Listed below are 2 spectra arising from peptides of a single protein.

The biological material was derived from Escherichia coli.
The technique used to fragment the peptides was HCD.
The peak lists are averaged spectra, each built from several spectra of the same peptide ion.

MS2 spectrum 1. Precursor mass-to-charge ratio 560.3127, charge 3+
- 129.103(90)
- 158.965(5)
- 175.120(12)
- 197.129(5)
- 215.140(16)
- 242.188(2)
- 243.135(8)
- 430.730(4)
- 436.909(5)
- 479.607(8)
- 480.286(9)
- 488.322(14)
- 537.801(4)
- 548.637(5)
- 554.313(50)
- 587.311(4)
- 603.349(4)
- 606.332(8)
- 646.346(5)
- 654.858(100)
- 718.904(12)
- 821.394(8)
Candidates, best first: {"ELKPHDRTVDVTIR": "very high"}
Labelled peaks: 654.858 = y11^2, 554.313 = parent-H2O^3, 215.140 = a2, 488.322 = y4, 718.904 = y12^2, 175.120 = y1, 480.286 = y8^2, 606.332 = y10^2, 479.607 = y12^3, 243.135 = b2, 646.346 = y11-NH3^2, 436.909 = y11^3, 537.801 = y9^2, 603.349 = y5, 242.188 = internal LK

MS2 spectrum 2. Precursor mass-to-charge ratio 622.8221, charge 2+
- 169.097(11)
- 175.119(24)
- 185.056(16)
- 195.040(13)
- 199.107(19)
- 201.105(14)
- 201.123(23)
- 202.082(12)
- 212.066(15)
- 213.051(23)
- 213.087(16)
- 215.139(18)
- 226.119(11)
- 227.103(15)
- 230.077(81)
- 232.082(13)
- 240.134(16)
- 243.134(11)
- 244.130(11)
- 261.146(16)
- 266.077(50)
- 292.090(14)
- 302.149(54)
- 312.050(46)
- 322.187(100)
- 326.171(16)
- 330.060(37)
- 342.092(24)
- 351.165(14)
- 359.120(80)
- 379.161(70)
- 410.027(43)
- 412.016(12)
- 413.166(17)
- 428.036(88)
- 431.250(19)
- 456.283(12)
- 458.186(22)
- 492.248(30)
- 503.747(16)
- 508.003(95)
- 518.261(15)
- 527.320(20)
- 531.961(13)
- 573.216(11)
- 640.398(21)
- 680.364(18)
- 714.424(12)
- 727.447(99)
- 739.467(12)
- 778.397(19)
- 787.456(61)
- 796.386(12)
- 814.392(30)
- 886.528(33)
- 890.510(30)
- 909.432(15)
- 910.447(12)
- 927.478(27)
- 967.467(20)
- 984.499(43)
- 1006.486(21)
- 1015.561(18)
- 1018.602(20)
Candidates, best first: {"DNEVDKILGLE": "very high"}
Labelled peaks: 230.077 = b2, 359.120 = b3, 787.456 = y7, 984.499 = b9, 886.528 = y8, 814.392 = b7, 927.478 = b8, 342.092 = b3-NH3, 213.051 = b2-NH3, 458.186 = b4, 967.467 = b9-NH3, 431.250 = y4, 1015.561 = y9, 261.146 = y2, 212.066 = b2-H2O, 202.082 = a2, 910.447 = b8-NH3, 796.386 = b7-H2O, 456.283 = internal VDKI, 243.134 = y2-H2O, 573.216 = b5

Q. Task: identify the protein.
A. Aerobic respiration control protein ArcA (arcA, P0A9Q1).

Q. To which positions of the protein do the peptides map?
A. DNEVDKILGLE (84-94), ELKPHDRTVDVTIR (193-206).

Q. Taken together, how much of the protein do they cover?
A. The coverage comes to 25 of 238 residues, or 11%.